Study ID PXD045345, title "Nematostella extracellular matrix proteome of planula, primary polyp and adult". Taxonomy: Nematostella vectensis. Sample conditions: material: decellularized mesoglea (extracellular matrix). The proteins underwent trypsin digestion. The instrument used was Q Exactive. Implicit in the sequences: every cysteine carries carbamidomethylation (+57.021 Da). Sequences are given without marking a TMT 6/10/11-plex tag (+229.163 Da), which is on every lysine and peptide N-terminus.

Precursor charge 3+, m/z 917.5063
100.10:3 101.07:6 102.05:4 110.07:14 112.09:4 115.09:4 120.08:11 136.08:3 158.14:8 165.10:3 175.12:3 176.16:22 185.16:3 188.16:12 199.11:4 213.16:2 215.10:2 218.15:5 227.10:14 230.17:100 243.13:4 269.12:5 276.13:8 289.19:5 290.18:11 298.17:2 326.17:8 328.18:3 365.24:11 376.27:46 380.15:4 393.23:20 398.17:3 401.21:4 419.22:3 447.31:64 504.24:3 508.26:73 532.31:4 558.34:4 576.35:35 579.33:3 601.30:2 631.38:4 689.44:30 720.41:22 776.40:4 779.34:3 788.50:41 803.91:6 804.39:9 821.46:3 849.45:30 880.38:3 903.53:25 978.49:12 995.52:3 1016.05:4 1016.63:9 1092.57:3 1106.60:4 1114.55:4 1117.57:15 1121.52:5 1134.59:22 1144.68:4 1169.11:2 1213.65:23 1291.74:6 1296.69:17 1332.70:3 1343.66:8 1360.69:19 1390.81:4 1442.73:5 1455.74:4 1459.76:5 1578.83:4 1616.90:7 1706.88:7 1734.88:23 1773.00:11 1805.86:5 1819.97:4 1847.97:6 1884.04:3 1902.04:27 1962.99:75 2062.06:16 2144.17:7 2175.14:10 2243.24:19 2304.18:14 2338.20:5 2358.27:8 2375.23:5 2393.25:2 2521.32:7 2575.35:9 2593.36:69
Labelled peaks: 376.27 [y1 +K]; 447.31 [y2 +A]; 576.35 [y3 +E]; 689.44 [y4 +L]; 788.50 [y5 +V]; 903.53 [y6 +D]; 1144.68 [y8 +QI]; 1291.74 [y9 +F]; 1390.81 [y10 +V]; 1616.90 [y12 +PE]; 1773.00 [y13 +R]; 1902.04 [y14 +E]; 1016.05 [y15++ +E]; 2144.17 [y16 +I]; 2243.24 [y17 +V]; 2358.27 [y18 +D]; 393.23 [b1 +Y]; 508.26 [b2 +D]; 720.41 [b4 +VI]; 849.45 [b5 +E]; 978.49 [b6 +E]; 1134.59 [b7 +R]; 1360.69 [b9 +PE]; 1459.76 [b10 +V]; 803.91 [b11++ +F]; 1734.88 [b12 +Q]; 1847.97 [b13 +I]; 1962.99 [b14 +D]; 2062.06 [b15 +V]; 2175.14 [b16 +L]; 2304.18 [b17 +E]; 2375.23 [b18 +A]; 558.34 [y3-H2O]; 1884.04 [y14-H2O]; 1117.57 [b7-NH3]; 1213.65 [b8-H2O]; 1343.66 [b9-NH3]; 1442.73 [b10-NH3]; 365.24 [a1]; 579.33 [a3]; 821.46 [a5]; 1106.60 [a7]; 1332.70 [a9]; 1706.88 [a12]; 1819.97 [a13]; 185.16 [VI-CO internal]; 199.11 [PE-CO internal]; 213.16 [VI internal]; 215.10 [DV internal]; 227.10 [PE internal]; 243.13 [IE internal]; 276.13 [FQ internal]; 326.17 [PEV internal]; 328.18 [DVI internal]; 504.24 [EVFQ internal]; 601.30 [PEVFQ internal]; 101.07 [imm Q]; 102.05 [imm E]; 112.09 [imm R-NH3]; 120.08 [imm F]; 136.08 [imm Y]; 230.17 [tag ion]
Possible sequences:
1. YDVIEERPEVFQIDVLEAK (99%)
Elemental formula: C120[13C]8H202N26[15N]2O38; Error: +1.0 ppm; Intensity explained: 77%; Bond coverage: 17 of 18; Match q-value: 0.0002; Protein match: Uncharacterized protein (NEMVEDRAFT_v1g233699, A7SXL2); Protein positions: 167-185; Organism: Nematostella vectensis; Order not shown by the fragments: P8-E9